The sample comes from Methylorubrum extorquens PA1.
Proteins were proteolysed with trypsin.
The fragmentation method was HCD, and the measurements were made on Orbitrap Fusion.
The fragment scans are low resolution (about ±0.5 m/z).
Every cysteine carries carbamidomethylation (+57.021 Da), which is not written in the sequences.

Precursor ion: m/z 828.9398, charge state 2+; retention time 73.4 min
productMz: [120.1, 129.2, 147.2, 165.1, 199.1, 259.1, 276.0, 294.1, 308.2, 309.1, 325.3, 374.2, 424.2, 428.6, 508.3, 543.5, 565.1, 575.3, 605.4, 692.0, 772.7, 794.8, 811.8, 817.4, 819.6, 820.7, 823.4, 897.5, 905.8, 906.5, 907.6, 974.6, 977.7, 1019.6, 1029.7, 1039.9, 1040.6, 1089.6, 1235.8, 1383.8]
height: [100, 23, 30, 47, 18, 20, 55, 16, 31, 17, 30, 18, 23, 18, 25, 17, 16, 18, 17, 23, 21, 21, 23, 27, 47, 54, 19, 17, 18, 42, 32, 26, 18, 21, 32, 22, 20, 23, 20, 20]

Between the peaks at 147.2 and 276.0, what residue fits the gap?
The observed gap, 128.8, agrees with the residue mass of glutamate (E), 129.0.

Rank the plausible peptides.
- PINVLM[Oxidation]PALSPTMEK [99%]

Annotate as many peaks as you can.
129.2 y1-18, 147.2 y1, 259.1 y2-17, 276.0 y2, 308.2 b3-17, 325.3 b3, 424.2 b4, 508.3 y4, 605.4 y5, 819.6 prec-18^2

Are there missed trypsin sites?
There are none.

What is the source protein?
Acetyltransferase component of pyruvate dehydrogenase complex (pdhC, Q8KTE7), residues 2 to 16 (shared; other genes: 2).

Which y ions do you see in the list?
y1, y2, y4 and y5.